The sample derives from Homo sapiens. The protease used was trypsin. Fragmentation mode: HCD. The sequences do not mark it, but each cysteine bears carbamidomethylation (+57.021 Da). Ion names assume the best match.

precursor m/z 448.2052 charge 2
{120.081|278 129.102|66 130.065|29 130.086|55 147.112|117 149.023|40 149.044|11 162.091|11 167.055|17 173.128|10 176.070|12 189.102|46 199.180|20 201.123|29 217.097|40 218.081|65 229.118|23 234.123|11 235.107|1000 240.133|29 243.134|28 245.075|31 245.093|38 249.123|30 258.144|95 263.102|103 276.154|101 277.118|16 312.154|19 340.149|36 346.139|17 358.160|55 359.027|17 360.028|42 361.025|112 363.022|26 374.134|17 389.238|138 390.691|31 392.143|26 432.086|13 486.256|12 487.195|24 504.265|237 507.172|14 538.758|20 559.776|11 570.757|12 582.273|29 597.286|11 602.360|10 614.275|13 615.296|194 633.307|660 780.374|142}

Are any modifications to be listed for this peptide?
Yes. Modification(s): deamidation on N1.

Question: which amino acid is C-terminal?
K = lysine.

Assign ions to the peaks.
147.112 -> y1 +K; 276.154 -> y2 +E; 389.238 -> y3 +L; 504.265 -> y4 +D; 633.307 -> y5 +E; 780.374 -> y6 +F; 390.691 -> y6++; 263.102 -> b2 +N[+0.9840]F; 392.143 -> b3 +E; 507.172 -> b4 +D; 129.102 -> y1-H2O; 130.086 -> y1-NH3; 258.144 -> y2-H2O; 486.256 -> y4-H2O; 615.296 -> y5-H2O; 245.093 -> b2-H2O; 374.134 -> b3-H2O; 235.107 -> a2; 201.123 -> internal DL-CO; 229.118 -> internal DL; 243.134 -> internal LE; 245.075 -> internal ED; 249.123 -> internal FE-CO; 277.118 -> internal FE; 340.149 -> internal EDL-H2O; 358.160 -> internal EDL; 120.081 -> immonium F

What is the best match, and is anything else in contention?
N[+0.9840]FEDLEK
Reliability: 99%

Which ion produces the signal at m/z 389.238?
The identity of the m/z 389.238 peak is y3: the last 3 residues (LEK), charge 1+.

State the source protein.
Nexilin (NEXN, Q0ZGT2), residues 188 to 194.